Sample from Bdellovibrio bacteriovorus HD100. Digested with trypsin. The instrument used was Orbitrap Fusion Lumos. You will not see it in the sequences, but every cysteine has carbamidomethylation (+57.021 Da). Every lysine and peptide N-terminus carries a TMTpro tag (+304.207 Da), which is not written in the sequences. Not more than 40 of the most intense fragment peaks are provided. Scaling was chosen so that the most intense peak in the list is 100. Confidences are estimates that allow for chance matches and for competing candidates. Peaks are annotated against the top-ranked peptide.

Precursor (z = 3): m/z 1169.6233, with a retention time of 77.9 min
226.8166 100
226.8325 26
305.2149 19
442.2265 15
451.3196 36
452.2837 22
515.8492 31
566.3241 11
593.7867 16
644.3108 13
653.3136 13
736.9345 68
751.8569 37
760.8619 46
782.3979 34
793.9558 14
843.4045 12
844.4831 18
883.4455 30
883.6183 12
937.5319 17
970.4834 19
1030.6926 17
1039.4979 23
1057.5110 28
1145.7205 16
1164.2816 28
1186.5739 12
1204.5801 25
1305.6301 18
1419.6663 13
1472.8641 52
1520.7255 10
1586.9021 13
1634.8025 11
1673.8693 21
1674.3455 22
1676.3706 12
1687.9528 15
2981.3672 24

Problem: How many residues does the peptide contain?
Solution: Length: 23 residues.

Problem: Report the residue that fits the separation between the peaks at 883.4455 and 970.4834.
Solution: That is a gap of 87.0379, so it matches serine (S) (residue mass 87.0320).

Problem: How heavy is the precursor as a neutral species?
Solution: Using (m/z − 1.00728) × 3, the mass is 3505.848 Da.

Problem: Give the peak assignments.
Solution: 305.2149 -> whole tag, 451.3196 -> y1, 452.2837 -> b1, 515.8492 -> y3++, 566.3241 -> b2, 736.9345 -> y7++, 782.3979 -> b4, 793.9558 -> y8++, 844.4831 -> y9++, 883.4455 -> b5, 883.6183 -> y2, 937.5319 -> y11++, 970.4834 -> b6, 1030.6926 -> y3, 1039.4979 -> b7-H2O, 1057.5110 -> b7, 1145.7205 -> y4, 1186.5739 -> b8-H2O, 1204.5801 -> b8, 1305.6301 -> b9, 1419.6663 -> b10, 1472.8641 -> y7, 1520.7255 -> b11, 1586.9021 -> y8, 1687.9528 -> y9

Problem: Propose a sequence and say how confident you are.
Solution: FNSETSSFTNTISVTNPTEDFKK - high

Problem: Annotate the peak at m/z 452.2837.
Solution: m/z 452.2837: b1, the first residue (F), charge 1+.